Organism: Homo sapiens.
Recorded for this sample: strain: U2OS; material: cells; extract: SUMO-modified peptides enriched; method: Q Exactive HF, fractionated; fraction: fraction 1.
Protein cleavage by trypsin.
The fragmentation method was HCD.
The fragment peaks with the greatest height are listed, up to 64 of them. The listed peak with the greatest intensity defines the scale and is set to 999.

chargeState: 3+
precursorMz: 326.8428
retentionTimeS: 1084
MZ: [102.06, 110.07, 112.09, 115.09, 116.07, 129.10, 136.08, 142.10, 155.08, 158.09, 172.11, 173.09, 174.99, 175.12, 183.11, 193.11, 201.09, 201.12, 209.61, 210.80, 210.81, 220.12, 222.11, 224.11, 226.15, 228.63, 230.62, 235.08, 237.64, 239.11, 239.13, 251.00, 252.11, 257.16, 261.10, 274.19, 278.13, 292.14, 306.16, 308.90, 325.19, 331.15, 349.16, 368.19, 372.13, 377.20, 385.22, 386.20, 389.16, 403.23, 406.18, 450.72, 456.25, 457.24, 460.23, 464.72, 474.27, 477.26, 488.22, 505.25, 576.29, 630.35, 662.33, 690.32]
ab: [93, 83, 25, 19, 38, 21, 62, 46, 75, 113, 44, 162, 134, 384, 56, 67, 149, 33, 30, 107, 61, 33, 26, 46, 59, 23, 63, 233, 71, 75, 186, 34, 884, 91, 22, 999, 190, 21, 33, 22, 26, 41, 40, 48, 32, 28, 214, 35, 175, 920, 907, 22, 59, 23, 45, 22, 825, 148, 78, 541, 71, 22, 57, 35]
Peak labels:
m/z 175.12: y1 +R
m/z 274.19: y2 +V
m/z 403.23: y3 +E
m/z 474.27: y4 +A
m/z 237.64: y4++
m/z 630.35: y6 +GV
m/z 252.11: b2 +NH
m/z 349.16: b3 +P
m/z 406.18: b4 +G
m/z 505.25: b5 +V
m/z 576.29: b6 +A
m/z 158.09: y1-NH3
m/z 257.16: y2-NH3
m/z 385.22: y3-H2O
m/z 386.20: y3-NH3
m/z 193.11: y3-H2O++
m/z 456.25: y4-H2O
m/z 457.24: y4-NH3
m/z 228.63: y4-H2O++
m/z 235.08: b2-NH3
m/z 331.15: b3-H2O
m/z 389.16: b4-NH3
m/z 488.22: b5-NH3
m/z 224.11: a2
m/z 477.26: a5
m/z 155.08: internal-PG
m/z 173.09: internal-AE-CO
m/z 201.09: internal-AE
m/z 292.14: internal-HPG
m/z 325.19: internal-PGVA
m/z 102.06: imm. E
m/z 110.07: imm. H
m/z 112.09: imm. R-NH3
Hits:
* NHPGVAEVR: 99%
Chemical formula: C41H67N15O13; Calculated monoisotopic mass: 977.5043 Da; Precursor mass error: +2.3 ppm; Matched intensity: 82%; Taxon: Homo sapiens; Stretches of unproven order: N1-H2